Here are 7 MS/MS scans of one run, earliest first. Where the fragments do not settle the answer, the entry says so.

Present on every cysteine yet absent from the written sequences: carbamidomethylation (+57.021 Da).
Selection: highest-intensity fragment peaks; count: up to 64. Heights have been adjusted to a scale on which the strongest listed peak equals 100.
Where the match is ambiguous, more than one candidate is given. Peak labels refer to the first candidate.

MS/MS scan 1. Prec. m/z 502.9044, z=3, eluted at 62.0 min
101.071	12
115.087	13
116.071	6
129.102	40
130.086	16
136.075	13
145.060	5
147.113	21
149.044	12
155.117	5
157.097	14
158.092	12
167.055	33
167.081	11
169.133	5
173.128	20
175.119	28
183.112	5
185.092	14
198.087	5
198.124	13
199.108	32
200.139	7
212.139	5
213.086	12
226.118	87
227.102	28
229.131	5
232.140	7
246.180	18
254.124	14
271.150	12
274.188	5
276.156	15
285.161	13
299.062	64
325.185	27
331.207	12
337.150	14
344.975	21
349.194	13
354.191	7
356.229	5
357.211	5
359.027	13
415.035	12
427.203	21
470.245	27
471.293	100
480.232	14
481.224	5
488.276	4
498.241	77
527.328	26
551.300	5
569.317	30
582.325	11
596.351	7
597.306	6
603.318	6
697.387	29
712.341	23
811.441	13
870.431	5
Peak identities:
- 147.113: y1
- 246.180: y2
- 471.293: y4
- 697.387: y6
- 349.194: y6++
- 271.150: b2
- 129.102: y1-H2O
- 130.086: y1-NH3
- 356.229: y3-H2O
- 357.211: y3-NH3
- 582.325: y5-H2O
- 254.124: b2-NH3
- 427.203: b4-H3PO4
- 498.241: b5-H3PO4
- 597.306: b6-H3PO4
- 712.341: b7-H3PO4
- 470.245: precursor-H3PO4+++
- 325.185: int. PQV
- 101.071: imm(Q)
Potential peptides:
#1 NRSS[+79.9663]AVDPEPQVK	uncertain, 55%
#2 NRS[+79.9663]SAVDPEPQVK	uncertain, 45%
These differ only in where the modification sits.
Measured neutral mass: 1505.691 Da

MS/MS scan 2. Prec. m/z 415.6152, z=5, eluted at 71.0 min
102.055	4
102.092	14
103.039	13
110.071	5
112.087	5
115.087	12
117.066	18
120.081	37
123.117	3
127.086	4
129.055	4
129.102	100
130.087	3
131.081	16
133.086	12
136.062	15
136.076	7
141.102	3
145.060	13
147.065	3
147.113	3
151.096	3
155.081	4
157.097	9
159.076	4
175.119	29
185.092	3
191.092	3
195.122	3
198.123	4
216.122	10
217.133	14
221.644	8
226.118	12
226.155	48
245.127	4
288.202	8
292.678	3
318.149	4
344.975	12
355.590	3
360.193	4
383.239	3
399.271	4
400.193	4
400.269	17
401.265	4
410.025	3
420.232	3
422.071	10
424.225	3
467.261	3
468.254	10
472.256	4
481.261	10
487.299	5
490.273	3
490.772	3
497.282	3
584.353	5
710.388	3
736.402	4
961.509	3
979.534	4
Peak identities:
- 175.119: y1
- 400.269: y3
- 487.299: y4
- 584.353: y5
- 292.678: y5++
- 145.060: b2
- 467.261: b5
- 383.239: y3-NH3
- 979.534: b10-H2O
- 490.273: b10-H2O++
- 117.066: a2
- 112.087: imm(R-NH3)
- 120.081: imm(F)
- 490.772: b10-H2O++ iso1
Potential peptides:
#1 SGPKPFSAPKPQTS[+79.9663]PSPKR	favoured, 75%
#2 SGPKPFSAPKPQT[+79.9663]SPSPKR	outside chance, 10%
These differ only in where the modification sits.
Measured neutral mass: 2073.040 Da

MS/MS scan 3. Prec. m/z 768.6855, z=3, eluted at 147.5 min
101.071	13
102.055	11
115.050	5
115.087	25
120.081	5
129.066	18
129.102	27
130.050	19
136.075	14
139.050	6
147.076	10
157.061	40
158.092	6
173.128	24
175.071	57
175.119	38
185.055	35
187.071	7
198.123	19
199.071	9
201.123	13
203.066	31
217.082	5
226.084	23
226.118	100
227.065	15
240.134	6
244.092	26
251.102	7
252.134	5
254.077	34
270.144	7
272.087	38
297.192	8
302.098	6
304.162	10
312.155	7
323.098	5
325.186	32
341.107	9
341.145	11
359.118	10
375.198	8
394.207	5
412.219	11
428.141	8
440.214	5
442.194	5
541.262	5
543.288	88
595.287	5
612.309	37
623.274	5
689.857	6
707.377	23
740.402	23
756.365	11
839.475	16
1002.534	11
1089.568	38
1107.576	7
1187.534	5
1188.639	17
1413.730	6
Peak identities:
- 175.119: y1
- 304.162: y2
- 375.198: y3
- 543.288: y5
- 1187.534: y10
- 756.365: y13++
- 203.066: b2
- 158.092: y1-NH3
- 612.309: y6-H3PO4
- 740.402: y7-H3PO4
- 839.475: y8-H3PO4
- 1002.534: y9-H3PO4
- 1089.568: y10-H3PO4
- 1188.639: y11-H3PO4
- 707.377: y13-H3PO4++
- 185.055: b2-H2O
- 272.087: b3-H2O
- 359.118: b4-H2O
- 175.071: a2
- 173.128: int. SL-CO
- 198.123: int. PQ-CO
- 199.071: int. TD-H2O
- 201.123: int. SL
- 217.082: int. TD
- 226.118: int. PQ
- 240.134: int. PAA
- 251.102: int. SY
- 325.186: int. PQV
- 341.145: int. DPQ
- 412.219: int. PQVS
- 440.214: int. DPQV
- 442.194: int. TDPQ
- 101.071: imm(Q)
- 102.055: imm(E)
- 136.075: imm(Y)
Potential peptides:
#1 DSSSSLTDPQVSYVKS[+79.9663]PAAER	secure, 99%
Chemical formula: C93H151N26O40P | Cleavages seen: 7 of 20 | Measured neutral mass: 2303.035 Da

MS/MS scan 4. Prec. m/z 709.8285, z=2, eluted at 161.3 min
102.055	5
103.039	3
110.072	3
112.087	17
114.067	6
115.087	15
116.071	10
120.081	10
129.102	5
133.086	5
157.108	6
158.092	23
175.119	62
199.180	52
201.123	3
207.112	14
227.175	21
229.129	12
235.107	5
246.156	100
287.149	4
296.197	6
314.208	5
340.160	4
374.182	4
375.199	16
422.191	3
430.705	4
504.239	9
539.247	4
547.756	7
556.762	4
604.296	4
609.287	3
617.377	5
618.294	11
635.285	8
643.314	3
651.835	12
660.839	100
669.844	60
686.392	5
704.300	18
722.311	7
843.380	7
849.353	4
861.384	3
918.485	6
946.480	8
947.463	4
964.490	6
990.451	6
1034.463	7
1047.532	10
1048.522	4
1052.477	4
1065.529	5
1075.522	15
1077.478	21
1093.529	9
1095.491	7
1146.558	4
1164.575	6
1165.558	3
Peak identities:
- 175.119: y1
- 246.156: y2
- 375.199: y3
- 504.239: y4
- 635.285: y5
- 227.175: b2
- 314.208: b3
- 617.377: b5
- 157.108: y1-H2O
- 158.092: y1-NH3
- 229.129: y2-NH3
- 704.300: y6-H3PO4
- 430.705: y7-H3PO4++
- 547.756: y9-H3PO4++
- 604.296: y10-H3PO4++
- 296.197: b3-H2O
- 686.392: b6-H3PO4
- 946.480: b8-H3PO4
- 1075.522: b9-H3PO4
- 1146.558: b10-H3PO4
- 199.180: a2
- 660.839: precursor-H3PO4++
- 201.123: int. LS
- 207.112: int. SF-CO
- 235.107: int. SF
- 102.055: imm(E)
- 112.087: imm(R-NH3)
- 120.081: imm(F)
Potential peptides:
#1 LLSFRS[+79.9663]MEEAR	secure, 98%
Chemical formula: C57H96N17O21PS | Cleavages seen: 8 of 10 | Measured neutral mass: 1417.642 Da

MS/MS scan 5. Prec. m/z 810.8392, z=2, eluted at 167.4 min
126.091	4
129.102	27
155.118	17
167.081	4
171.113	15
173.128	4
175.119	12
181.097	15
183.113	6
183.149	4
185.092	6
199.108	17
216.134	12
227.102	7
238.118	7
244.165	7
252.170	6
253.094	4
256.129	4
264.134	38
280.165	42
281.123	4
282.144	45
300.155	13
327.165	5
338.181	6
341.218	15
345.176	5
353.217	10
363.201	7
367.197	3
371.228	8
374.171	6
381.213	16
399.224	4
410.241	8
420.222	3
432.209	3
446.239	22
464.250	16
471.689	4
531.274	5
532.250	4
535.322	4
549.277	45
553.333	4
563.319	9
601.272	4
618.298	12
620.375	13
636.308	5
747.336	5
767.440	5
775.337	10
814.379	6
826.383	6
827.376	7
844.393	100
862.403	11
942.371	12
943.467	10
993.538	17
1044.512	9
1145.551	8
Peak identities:
- 175.119: y1
- 338.181: y2
- 549.277: y4
- 942.371: y7
- 471.689: y7++
- 532.250: y4-NH3
- 618.298: y5-H3PO4
- 747.336: y6-H3PO4
- 374.171: y6-H3PO4++
- 844.393: y7-H3PO4
- 943.467: y8-H3PO4
- 1044.512: y9-H3PO4
- 1145.551: y10-H3PO4
- 183.113: b2-H3PO4
- 280.165: b3-H3PO4
- 381.213: b4-H3PO4
- 253.094: a2
- 282.144: int. PTT-H2O
- 300.155: int. PTT
- 399.224: int. PTTV
Potential peptides:
#1 S[+79.9663]LPTTVPES[+79.9663]PNYR	secure, 98%
Chemical formula: C64H103N17O28P2 | Cleavages seen: 4 of 12 | Measured neutral mass: 1619.664 Da

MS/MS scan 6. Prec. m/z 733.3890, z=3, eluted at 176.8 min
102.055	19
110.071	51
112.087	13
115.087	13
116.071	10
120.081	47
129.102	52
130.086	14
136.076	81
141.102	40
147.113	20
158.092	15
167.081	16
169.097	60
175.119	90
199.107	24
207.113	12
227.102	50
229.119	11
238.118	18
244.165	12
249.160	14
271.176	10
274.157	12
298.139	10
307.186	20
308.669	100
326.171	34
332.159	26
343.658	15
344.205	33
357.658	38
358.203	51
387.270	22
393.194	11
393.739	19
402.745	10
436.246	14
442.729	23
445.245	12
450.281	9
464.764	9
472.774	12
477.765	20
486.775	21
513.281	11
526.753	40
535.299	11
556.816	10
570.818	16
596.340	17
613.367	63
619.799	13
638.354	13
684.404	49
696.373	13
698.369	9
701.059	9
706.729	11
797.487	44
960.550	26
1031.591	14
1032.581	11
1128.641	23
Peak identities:
- 175.119: y1
- 387.270: y3
- 613.367: y5
- 307.186: y5++
- 684.404: y6
- 797.487: y7
- 960.550: y8
- 1031.591: y9
- 1128.641: y10
- 274.157: b4++
- 357.658: b5++
- 619.799: b11++
- 158.092: y1-NH3
- 271.176: y2-NH3
- 596.340: y5-NH3
- 308.669: b5-H3PO4++
- 358.203: b6-H3PO4++
- 436.246: b8-H3PO4++
- 486.775: b9-H3PO4++
- 526.753: b9-H2O++
- 535.299: b10-H3PO4++
- 570.818: b11-H3PO4++
- 207.113: a2
- 141.102: int. PA-CO
- 169.097: int. PA
- 199.107: int. TP
- 227.102: int. PE
- 229.119: int. EV
- 298.139: int. APE
- 326.171: int. PEV
- 332.159: int. PAY
- 445.245: int. PAYL
- 102.055: imm(E)
- 112.087: imm(R-NH3)
- 120.081: imm(F)
- 136.076: imm(Y)
Potential peptides:
#1 SFRRS[+79.9663]VVGTPAYLAPEVLR	favoured, 75%
#2 S[+79.9663]FRRSVVGTPAYLAPEVLR	outside chance, 25%
These differ only in where the modification sits.
Measured neutral mass: 2197.145 Da

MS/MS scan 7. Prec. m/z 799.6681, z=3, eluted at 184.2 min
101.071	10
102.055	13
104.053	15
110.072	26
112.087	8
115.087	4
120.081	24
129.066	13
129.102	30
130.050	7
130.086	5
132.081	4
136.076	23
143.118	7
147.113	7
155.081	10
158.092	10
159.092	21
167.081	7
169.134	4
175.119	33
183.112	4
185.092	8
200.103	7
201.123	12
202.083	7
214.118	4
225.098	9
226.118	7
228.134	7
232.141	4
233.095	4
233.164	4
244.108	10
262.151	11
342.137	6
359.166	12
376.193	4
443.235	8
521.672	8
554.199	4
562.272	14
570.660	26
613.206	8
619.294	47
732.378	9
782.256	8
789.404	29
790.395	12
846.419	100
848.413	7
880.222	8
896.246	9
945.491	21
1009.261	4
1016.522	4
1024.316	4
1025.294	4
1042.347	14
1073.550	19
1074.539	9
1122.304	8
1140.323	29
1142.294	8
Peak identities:
- 175.119: y1
- 262.151: y2
- 376.193: y3
- 562.272: y4
- 619.294: y5
- 732.378: y6
- 789.404: y7
- 846.419: y8
- 945.491: y9
- 1016.522: y10
- 1073.550: y11
- 896.246: b7
- 1025.294: b8
- 1140.323: b9
- 570.660: b9++
- 158.092: y1-NH3
- 359.166: y3-NH3
- 554.199: b5-H3PO4
- 1042.347: b9-H3PO4
- 1122.304: b9-H2O
- 521.672: b9-H3PO4++
- 233.095: a2
- 101.071: int. AG-CO
- 129.066: int. AG
- 200.103: int. AGA
- 202.083: int. NS
- 214.118: int. VGG
- 225.098: int. SH
- 228.134: int. GAV
- 244.108: int. GW
- 102.055: imm(E)
- 104.053: imm(M)
- 110.072: imm(H)
- 112.087: imm(R-NH3)
- 159.092: imm(W)
Potential peptides:
#1 MESHS[+79.9663]EDEDLAGAVGGLGWNSR	uncertain, 50%
#2 MES[+79.9663]HSEDEDLAGAVGGLGWNSR	uncertain, 50%
These differ only in where the modification sits.
Measured neutral mass: 2395.982 Da

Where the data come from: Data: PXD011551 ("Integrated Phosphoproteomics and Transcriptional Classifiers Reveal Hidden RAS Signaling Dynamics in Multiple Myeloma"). Sampled organism(s): Homo sapiens. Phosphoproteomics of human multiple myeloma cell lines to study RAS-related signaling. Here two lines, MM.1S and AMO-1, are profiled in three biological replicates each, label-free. Sample details: health: multiple myeloma; strain: MM.1S; extract: phosphopeptide enrichment (Fe3+-IMAC). Proteolysis: trypsin. Recorded with HCD fragmentation (instrument: Q Exactive Plus).